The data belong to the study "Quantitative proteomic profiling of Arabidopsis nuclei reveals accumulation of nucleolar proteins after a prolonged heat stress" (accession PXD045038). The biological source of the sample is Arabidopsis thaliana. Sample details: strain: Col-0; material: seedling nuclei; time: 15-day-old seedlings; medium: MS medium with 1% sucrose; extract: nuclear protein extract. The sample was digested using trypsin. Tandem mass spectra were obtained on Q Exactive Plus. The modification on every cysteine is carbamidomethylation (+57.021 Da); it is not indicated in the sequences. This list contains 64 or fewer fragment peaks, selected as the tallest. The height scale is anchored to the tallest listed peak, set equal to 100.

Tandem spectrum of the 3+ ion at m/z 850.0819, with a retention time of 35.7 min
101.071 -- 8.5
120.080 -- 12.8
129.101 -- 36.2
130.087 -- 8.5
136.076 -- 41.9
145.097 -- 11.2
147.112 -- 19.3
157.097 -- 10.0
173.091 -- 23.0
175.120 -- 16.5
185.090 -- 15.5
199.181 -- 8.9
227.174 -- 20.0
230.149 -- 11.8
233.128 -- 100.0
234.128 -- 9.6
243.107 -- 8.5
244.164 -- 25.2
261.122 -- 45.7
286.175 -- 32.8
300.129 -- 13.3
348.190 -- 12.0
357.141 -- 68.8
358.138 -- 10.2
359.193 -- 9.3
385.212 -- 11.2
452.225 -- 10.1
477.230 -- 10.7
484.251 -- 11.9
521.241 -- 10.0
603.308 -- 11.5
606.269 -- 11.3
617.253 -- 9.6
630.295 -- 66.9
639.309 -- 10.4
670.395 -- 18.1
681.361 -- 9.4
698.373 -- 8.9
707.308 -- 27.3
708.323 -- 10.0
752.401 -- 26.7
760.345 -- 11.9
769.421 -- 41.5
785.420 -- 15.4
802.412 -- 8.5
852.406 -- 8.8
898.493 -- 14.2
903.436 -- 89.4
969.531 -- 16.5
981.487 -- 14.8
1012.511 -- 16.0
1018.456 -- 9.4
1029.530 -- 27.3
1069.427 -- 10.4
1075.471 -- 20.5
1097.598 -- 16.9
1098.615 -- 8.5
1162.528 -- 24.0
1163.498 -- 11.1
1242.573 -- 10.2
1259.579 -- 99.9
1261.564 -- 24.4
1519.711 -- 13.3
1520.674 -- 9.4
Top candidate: TAILANNAPYPYPSGDPVTEENSK
Probability correct: 99%
Lower-ranked matches: nothing close
PTMs: none | Chemical formula: C112H170N28O40 | Precursor mass error: +4.3 ppm | Matched intensity: 75% | Bonds covered: 15 of 23 | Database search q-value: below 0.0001 | Observed mass: 2547.224 Da | Residues whose order the peaks leave open: T1-A2, L4-N7, P9-Y10, P11-Y12, P17-V18, N22-S23
Marked peaks:
mz,ion
129.101,y1-H2O
130.087,y1-NH3
136.076,Y immonium
145.097,a2
147.112,y1
157.097,int(PS-CO)
173.091,b2
185.090,int(PS)
199.181,int(IL-CO)
227.174,int(IL)
233.128,int(PY-CO)
261.122,int(PY)
286.175,b3
300.129,int(ANN)
348.190,y3
357.141,int(PSGD)
452.225,y8++
477.230,y4
521.241,int(PYPY)
606.269,y5
617.253,int(PYPSGD)
630.295,y12++
681.361,b7-NH3
698.373,b7
707.308,y6
752.401,b8-NH3
760.345,y14++
769.421,b8
903.436,y8
1012.511,b10-NH3
1018.456,y9
1029.530,b10
1075.471,y10
1162.528,y11
1242.573,y12-NH3
1259.579,y12
1519.711,y14